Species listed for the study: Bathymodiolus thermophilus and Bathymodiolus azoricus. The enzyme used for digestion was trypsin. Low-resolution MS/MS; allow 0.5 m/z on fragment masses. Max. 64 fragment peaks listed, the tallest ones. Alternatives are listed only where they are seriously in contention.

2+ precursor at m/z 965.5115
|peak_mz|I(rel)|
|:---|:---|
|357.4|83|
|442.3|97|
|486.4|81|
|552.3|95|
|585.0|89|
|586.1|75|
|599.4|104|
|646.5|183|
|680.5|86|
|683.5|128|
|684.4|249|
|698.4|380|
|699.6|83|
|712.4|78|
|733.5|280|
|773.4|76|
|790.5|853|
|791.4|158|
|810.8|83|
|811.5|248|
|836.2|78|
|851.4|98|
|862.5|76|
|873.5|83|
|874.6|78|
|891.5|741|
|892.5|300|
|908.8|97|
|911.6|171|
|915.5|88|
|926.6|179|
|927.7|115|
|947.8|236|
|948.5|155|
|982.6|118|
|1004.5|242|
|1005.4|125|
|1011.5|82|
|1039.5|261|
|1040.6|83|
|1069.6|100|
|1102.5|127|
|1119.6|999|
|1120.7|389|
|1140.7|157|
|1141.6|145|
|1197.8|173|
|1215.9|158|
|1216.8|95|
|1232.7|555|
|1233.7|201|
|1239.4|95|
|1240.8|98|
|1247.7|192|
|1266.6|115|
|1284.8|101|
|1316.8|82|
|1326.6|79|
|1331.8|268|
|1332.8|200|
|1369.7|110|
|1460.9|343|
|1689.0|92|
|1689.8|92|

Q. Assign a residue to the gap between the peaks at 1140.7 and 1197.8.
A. The residue matching the gap of 57.1 is glycine (G), residue mass 57.0.

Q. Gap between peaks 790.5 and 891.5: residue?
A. Measured gap 101.0 versus residue mass 101.0: a match to threonine (T).

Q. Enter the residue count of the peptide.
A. It contains 18 residues.

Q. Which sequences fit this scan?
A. IQDIEVIDITGSGNNTLK
Est. probability: 0.99

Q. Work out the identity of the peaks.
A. y6 (646.5) | y7 (733.5) | y8 (790.5) | y9 (891.5) | y10 (1004.5) | y11 (1119.6) | y12 (1232.7) | y13 (1331.8) | y14 (1460.9) | y16 (1689.0) | b3 (357.4) | b5 (599.4) | b6 (698.4) | b7 (811.5) | b8 (926.6) | b10 (1140.7) | b11 (1197.8) | b12 (1284.8) | y8-17 (773.4) | y9-18 (873.5) | y16-18^2 (836.2) | b6-18 (680.5) | a4 (442.3) | b6 M+1 (699.6) | y8 M+1 (791.4) | y9 M+1 (892.5) | b8 M+1 (927.7) | y10 M+1 (1005.4) | y11 M+1 (1120.7) | y12 M+1 (1233.7) | y13 M+1 (1332.8) | y16 M+1 (1689.8)

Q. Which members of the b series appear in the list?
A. b3, b5, b6, b7, b8, b10, b11 and b12.